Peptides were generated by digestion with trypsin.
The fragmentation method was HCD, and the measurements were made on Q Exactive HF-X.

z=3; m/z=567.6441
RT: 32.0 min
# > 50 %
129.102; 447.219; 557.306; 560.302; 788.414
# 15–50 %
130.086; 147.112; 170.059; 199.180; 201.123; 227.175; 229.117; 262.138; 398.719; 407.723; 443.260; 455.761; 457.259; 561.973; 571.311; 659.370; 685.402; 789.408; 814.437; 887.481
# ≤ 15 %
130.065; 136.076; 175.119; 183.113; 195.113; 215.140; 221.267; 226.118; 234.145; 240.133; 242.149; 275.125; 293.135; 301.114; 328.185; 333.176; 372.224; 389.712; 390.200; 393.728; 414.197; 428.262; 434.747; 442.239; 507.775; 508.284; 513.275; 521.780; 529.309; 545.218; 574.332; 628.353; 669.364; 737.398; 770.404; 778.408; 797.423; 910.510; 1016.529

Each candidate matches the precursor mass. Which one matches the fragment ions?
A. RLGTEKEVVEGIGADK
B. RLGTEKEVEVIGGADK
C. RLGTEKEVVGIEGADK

Candidate B.

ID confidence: confident
Fragment matches: 129.102 is y1-H2O; 130.086 is y1-NH3; 147.112 is y1; 201.123 is int(EV-CO); 229.117 is int(EV); 262.138 is y2; 301.114 is int(GGAD); 328.185 is int(VEV); 333.176 is y3; 390.200 is y4; 398.719 is b7-H2O++; 407.723 is b7++; 428.262 is b4; 447.219 is y5; 457.259 is b8++; 521.780 is b9++; 529.309 is a5; 557.306 is b5; 560.302 is y6; 561.973 is p-NH3+++; 571.311 is b10++; 659.370 is y7; 685.402 is b6; 770.404 is y8-H2O; 788.414 is y8; 797.423 is b7-NH3; 814.437 is b7; 887.481 is y9; 1016.529 is y10